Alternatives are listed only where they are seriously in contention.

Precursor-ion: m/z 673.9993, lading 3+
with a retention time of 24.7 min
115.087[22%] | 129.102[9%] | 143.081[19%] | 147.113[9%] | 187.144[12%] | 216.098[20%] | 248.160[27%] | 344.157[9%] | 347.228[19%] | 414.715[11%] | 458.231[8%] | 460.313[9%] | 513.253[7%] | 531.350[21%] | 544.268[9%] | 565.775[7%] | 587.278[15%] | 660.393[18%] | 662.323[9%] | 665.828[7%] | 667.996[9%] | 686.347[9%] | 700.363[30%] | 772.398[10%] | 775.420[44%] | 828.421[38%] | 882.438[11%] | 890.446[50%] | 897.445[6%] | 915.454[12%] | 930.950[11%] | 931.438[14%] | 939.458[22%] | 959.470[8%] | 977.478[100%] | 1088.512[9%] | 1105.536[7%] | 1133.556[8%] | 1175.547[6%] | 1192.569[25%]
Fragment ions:
y1 +K	147.113
y2 +T	248.160
y3 +V	347.228
y4 +L	460.313
y5 +A	531.350
y6 +E	660.393
y7 +D	775.420
y8 +D	890.446
y9 +S	977.478
y10 +Q	1105.536
y11 +S	1192.569
y16++	882.438
y17++ +N	939.458
b2 +AA	143.081
b4 +NS	344.157
b6 +KD	587.278
b7 +I	700.363
b8 +Q	828.421
b8++	414.715
b9 +S	915.454
b9++	458.231
b11++ +QS	565.775
y1-H2O	129.102
y9-H2O	959.470
y10-NH3	1088.512
y10-H2O++	544.268
y11-NH3	1175.547
y17-NH3++	930.950
b9-H2O	897.445
b10-H2O++	513.253
a2	115.087
prec-H2O+++	667.996
internal QS	216.098
Match: AANSKDIQSQSDDEALVTK
Estimated confidence: 0.99
PTMs: none
Monoisotopic mass: 2018.9756 Da
Backbone bonds with an ion: 16 of 18
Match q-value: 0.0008
Observed mass: 2018.976 Da

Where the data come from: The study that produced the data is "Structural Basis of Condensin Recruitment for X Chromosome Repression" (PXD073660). Organism of origin: Caenorhabditis elegans. Sample conditions: treatment: BS3 cross-linking; dose: 0.5 mM BS3; extract: in-gel trypsin digest of cross-linked bands. Proteolytic enzyme: trypsin. Mass spectrometer: Orbitrap Ascend.